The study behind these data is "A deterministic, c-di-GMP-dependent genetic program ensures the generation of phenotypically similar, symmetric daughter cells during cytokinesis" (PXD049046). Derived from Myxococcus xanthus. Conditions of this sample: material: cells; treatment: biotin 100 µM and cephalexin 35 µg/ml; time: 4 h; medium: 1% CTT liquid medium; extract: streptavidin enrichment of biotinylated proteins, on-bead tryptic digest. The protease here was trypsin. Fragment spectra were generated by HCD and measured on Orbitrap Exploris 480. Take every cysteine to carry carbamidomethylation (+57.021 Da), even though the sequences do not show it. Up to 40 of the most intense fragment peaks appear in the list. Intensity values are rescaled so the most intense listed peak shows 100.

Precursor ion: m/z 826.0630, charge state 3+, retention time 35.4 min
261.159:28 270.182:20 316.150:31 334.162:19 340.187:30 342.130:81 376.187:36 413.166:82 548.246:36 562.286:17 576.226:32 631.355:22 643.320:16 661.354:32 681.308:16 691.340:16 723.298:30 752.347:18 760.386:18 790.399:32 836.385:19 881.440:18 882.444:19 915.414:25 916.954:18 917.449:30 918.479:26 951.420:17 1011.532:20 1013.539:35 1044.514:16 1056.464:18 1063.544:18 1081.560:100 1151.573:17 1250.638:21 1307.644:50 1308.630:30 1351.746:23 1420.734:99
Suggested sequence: AVVDYLEKYPELPEDAYFLDS
How sure: confident
Competing matches: n/a
PTMs: none | Explained intensity: 64% | Termini: one end was not made by the enzyme | Order not shown by the fragments: A1-V3, D4-L6, P10-E11, P13-D15, Y17-F18, L19-S21
Identified fragments:
261.159 28 n/a
270.182 20 b3
316.150 31 y3-H2O
334.162 19 y3
340.187 30 internal PEL
342.130 81 internal PED
376.187 36 internal FLD
413.166 82 internal PEDA
548.246 36 n/a
562.286 17 n/a
576.226 32 n/a
631.355 22 n/a
643.320 16 n/a
661.354 32 b6
681.308 16 internal PELPED
691.340 16 n/a
723.298 30 internal PEDAYF
752.347 18 n/a
760.386 18 n/a
790.399 32 b7
836.385 19 n/a
881.440 18 b15++
882.444 19 n/a
915.414 25 n/a
916.954 18 b16++
917.449 30 b16++ isotope
918.479 26 b8
951.420 17 n/a
1011.532 20 n/a
1013.539 35 n/a
1044.514 16 n/a
1056.464 18 y9
1063.544 18 b9-H2O
1081.560 100 b9
1151.573 17 n/a
1250.638 21 n/a
1307.644 50 b11
1308.630 30 n/a
1351.746 23 n/a
1420.734 99 b12